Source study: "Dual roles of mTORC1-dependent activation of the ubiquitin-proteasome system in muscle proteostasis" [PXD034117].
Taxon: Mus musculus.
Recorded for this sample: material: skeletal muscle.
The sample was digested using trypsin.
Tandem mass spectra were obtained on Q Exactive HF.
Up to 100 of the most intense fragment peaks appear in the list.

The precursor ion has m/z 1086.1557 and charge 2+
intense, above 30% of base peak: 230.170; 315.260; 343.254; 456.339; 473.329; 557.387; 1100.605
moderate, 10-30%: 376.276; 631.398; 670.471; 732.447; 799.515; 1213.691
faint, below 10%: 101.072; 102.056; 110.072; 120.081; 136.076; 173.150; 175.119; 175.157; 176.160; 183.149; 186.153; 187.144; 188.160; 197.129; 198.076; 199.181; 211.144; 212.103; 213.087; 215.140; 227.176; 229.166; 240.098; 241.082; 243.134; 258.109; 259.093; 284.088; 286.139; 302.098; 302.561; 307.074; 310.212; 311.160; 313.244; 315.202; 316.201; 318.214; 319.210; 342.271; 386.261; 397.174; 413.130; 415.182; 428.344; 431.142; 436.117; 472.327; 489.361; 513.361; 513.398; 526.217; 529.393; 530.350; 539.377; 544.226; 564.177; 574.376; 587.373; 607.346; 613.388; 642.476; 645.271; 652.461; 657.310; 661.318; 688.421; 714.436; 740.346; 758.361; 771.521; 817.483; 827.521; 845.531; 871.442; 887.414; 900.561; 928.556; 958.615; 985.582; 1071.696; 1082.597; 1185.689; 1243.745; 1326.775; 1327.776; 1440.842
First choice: (tmt)-IITLEEGDLILTGTPK(tmt), high, 99%
Modifications: a TMT 6/10/11-plex tag on the N-terminus and a TMT 6/10/11-plex tag on K16
Formula: C93[13C]8H173N19[15N]2O30
Theoretical neutral mass: 2170.2866 Da
Precursor mass error: +4.7 ppm
Matched intensity: 82%
Bonds covered: 15 of 15
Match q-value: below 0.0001
Protein match: Oxaloacetate tautomerase FAHD1, mitochondrial (Fahd1, Q8R0F8)
Species: Mus musculus
Observed mass: 2170.297 Da
Order taken from the database: none
Ions assigned: y1 = 376.28, y2 = 473.33, y3 = 574.38, y4 = 631.40, y5 = 732.45, y6 = 845.53, y7 = 958.62, y8 = 1071.70, y10 = 1243.75, b1 = 343.25, b2 = 456.34, b3 = 557.39, b4 = 670.47, b5 = 799.52, b6 = 928.56, b7 = 985.58, b8 = 1100.61, b9 = 1213.69, b10 = 1326.78, y4-H2O = 613.39, y5-H2O = 714.44, y6-H2O = 827.52, b3-H2O = 539.38, b4-H2O = 652.46, b8-H2O = 1082.60, a1 = 315.26, a2 = 428.34, a3 = 529.39, a4 = 642.48, a5 = 771.52, a6 = 900.56, a9 = 1185.69, internal IT-CO = 187.14, internal IT-H2O = 197.13, internal LI-CO = 199.18, internal IT = 215.14, internal LI = 227.18, internal EE-H2O = 241.08, internal LE = 243.13, internal EE = 259.09, internal EGD-H2O = 284.09, internal GDL = 286.14, internal EGD = 302.10, internal EGDL = 415.18, internal EEGD = 431.14, imm E = 102.06, cleaved tag = 230.17, b10 isotope = 1327.78